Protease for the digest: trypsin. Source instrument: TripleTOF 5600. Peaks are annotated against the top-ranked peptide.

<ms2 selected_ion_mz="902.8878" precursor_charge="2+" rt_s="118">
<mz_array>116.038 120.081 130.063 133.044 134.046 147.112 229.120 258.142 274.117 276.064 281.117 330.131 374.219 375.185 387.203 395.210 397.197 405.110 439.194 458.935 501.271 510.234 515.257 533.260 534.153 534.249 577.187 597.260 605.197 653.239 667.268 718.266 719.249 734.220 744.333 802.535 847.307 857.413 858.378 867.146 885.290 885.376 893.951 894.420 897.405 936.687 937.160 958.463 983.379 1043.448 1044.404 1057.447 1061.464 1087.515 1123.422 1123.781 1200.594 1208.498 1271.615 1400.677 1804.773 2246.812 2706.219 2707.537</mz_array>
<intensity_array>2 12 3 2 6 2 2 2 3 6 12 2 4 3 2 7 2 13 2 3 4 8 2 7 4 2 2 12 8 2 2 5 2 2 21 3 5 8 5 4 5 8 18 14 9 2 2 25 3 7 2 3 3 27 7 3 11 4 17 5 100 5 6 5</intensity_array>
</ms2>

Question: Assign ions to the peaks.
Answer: y3 at 395.21 | y4 at 510.23 | y5 at 597.26 | y6 at 744.33 | y7 at 857.41 | y8 at 958.46 | y9 at 1087.52 | y10 at 1200.59 | y11 at 1271.62 | y12 at 1400.68 | b2 at 276.06 | b3 at 405.11 | b4 at 534.15 | b5 at 605.20 | b6 at 718.27 | b7 at 847.31 | b9 at 1061.46 | b10 at 1208.50 | b9-H2O at 1043.45 | a1 at 133.04 | p at 1804.77 | internal-EEA at 330.13 | immonium F at 120.08

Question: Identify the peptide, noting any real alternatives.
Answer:
* C[+57.0215]DEEALETLFSDYGR | firm

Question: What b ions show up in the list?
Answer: b2, b3, b4, b5, b6, b7, b9 and b10.

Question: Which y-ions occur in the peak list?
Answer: y3, y4, y5, y6, y7, y8, y9, y10, y11 and y12.

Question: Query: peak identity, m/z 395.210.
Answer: Assignment for m/z 395.210: y3, i.e. the last 3 residues (YGR), charge 1+.

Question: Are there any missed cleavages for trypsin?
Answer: No missed cleavages.